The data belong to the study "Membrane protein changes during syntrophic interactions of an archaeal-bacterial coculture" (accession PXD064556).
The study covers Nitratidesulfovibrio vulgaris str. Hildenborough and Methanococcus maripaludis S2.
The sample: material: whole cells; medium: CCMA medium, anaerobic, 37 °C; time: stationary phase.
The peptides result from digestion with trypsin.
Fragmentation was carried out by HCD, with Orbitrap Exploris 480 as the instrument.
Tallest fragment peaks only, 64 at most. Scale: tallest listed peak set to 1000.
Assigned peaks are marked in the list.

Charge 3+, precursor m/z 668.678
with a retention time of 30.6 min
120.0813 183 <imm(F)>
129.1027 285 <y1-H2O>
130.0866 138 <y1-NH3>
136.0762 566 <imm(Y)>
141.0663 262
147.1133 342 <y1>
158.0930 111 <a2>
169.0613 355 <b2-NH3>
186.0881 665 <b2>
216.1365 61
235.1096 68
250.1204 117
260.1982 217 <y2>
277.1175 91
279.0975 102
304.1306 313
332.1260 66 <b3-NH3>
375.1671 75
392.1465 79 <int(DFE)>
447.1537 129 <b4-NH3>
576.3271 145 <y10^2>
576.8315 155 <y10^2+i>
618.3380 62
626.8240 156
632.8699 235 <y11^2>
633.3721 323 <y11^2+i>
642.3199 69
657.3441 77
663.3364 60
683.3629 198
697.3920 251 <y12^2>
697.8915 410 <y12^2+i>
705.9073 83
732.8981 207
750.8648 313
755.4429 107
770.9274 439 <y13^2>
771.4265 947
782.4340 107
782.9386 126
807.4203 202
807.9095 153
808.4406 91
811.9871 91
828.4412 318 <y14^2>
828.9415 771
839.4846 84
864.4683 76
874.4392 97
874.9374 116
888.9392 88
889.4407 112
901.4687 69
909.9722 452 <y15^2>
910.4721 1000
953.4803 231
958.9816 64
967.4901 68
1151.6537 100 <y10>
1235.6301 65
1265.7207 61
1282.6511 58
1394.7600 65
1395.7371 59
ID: ANYDFEITSRPSYSLLK (confidence 0.99)
Mods: none; Elemental formula: C91H138N22O29; Calculated mass: 2003.0000 Da; Intensity explained: 45%; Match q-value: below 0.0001; Organism: Methanococcus maripaludis; Precursor neutral mass: 2003.012 Da; Residues the ladder does not order: A1-N2, T8-L15